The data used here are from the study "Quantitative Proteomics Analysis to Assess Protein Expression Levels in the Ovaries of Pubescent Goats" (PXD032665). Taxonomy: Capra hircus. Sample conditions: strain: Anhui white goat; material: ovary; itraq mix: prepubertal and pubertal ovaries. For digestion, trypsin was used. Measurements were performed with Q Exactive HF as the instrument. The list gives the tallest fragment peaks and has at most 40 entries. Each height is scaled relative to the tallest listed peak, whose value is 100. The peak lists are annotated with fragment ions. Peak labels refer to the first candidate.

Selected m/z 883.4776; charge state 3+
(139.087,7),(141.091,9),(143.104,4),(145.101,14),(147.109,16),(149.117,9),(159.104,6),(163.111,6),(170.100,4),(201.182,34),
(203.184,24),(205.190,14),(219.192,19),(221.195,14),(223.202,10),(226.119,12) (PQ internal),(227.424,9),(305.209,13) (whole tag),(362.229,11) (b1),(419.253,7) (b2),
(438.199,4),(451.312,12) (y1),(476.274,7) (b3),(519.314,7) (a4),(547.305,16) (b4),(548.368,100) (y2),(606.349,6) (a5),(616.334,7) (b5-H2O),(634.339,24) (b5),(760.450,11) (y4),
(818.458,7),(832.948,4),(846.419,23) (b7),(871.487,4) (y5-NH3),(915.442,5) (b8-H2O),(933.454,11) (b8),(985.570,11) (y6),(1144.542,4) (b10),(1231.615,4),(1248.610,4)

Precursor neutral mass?
2647.411 Da, the result of (m/z minus 1.00728) times 3.

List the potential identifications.
(+304.21)-GGGASPDSPNSK(+304.21)PQPDPK(+304.21) [high]

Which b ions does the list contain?
b1, b2, b3, b4, b5, b7, b8 and b10.

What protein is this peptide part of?
CD99 molecule (Xg blood group) (A0A8C2RUN3), residues 154 to 171 (other genes whose proteins hold it: 6).

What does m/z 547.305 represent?
m/z 547.305 is due to b4, that is, the first 4 residues (GGGA), charge 1+.

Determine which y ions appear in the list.
y1, y2, y4 and y6.